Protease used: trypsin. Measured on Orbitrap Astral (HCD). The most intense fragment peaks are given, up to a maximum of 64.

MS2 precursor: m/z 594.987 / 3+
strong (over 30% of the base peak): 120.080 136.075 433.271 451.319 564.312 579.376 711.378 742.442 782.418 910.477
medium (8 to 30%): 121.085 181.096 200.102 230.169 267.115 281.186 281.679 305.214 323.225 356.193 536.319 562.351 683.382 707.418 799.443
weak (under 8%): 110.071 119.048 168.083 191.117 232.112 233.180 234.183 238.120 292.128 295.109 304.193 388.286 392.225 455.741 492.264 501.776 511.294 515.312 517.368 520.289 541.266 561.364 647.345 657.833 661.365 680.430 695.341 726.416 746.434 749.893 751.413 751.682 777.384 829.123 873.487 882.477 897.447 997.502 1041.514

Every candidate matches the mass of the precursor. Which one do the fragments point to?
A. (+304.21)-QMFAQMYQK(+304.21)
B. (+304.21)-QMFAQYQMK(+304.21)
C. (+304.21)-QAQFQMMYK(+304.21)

A = (+304.21)-QMFAQMYQK(+304.21). Matched b and y ions stand at 10 for A, 7 for B and 2 for C.

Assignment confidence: almost certain, 99%
Ions assigned: 120.080 is imm(F) | 121.085 is imm(F) iso1 | 136.075 is imm(Y) | 200.102 is int AQ | 267.115 is int MY-CO | 281.679 is y2-NH3++ | 292.128 is int YQ | 295.109 is int MY | 305.214 is whole tag | 433.271 is b1 | 451.319 is y1 | 536.319 is a2 | 561.364 is y2-H2O | 562.351 is y2-NH3 | 564.312 is b2 | 579.376 is y2 | 683.382 is a3 | 711.378 is b3 | 742.442 is y3 | 782.418 is b4 | 873.487 is y4 | 882.477 is a5 | 910.477 is b5 | 1041.514 is b6